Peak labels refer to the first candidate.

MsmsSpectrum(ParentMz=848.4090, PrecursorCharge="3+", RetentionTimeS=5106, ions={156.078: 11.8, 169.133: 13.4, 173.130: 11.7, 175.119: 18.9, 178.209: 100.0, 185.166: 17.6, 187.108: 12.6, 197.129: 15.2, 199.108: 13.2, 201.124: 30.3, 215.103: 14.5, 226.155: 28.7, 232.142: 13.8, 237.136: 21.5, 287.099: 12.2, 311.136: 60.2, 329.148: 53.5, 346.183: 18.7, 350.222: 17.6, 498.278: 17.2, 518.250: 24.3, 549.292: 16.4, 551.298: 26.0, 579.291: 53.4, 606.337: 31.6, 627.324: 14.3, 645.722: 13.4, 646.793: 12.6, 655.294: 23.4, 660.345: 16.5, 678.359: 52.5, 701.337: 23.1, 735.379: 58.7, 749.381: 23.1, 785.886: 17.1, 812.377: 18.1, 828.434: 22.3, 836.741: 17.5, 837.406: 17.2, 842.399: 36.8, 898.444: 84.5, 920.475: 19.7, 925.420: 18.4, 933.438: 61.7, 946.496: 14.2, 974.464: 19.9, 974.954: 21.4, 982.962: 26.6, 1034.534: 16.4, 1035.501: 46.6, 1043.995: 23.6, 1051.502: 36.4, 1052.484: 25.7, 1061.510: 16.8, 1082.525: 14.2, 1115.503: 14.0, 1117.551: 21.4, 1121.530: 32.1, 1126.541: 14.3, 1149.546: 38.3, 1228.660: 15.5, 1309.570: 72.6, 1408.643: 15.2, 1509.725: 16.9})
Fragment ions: y(1) +R 175.119; y(2) +G 232.142; y(3) +N 346.183; y(5) +FL 606.337; y(6) +E 735.379; y(7) +Y 898.444; y(8) +H 1035.501; y(8)^2 518.250; y(9) +N 1149.546; y(10) +C(+57.02) 1309.570; y(10)^2 655.294; y(11) +V 1408.643; y(13)^2 +NT 812.377; y(15)^2 +IE 933.438; y(16)^2 +V 982.962; y(17)^2 +H 1051.502; b(3) +EAQ 329.148; b(5) +LH 579.291; b(6) +V 678.359; b(8) +IE 920.475; b(9) +N 1034.534; y(16)-NH3^2 974.464; b(3)-H2O 311.136; b(6)-H2O 660.345; b(10)-H2O 1117.551; a(5) 551.298; prec-H2O^3 842.399; internal-TV-CO 173.130; internal-TV 201.124; internal-HV 237.136; internal-LHV 350.222
Proposed sequence: EAQLHVIENTVC(+57.02)NHYEFLNGR - 0.99
Modified residues: carbamidomethylation on C12
Molecular formula: C110H167N33O35S
Calculated mass: 2542.2023 Da
Share of listed intensity explained: 61%
Backbone bonds with an ion: 16 of 20
Protein: Apolipoprotein(a) (LPA, P14417)
Species: Macaca mulatta
Order taken from the database: E1-Q3, I7-E8, F17-L18

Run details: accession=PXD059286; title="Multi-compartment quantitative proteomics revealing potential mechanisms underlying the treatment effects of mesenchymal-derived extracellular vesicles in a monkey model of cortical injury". Organism: Macaca mulatta. Experimental condition: material: depleted plasma; health: cortical injury of primary motor cortex; time: 14 days after injury (before second infusion). Digestion: trypsin. Instrument: Orbitrap Fusion Lumos, HCD.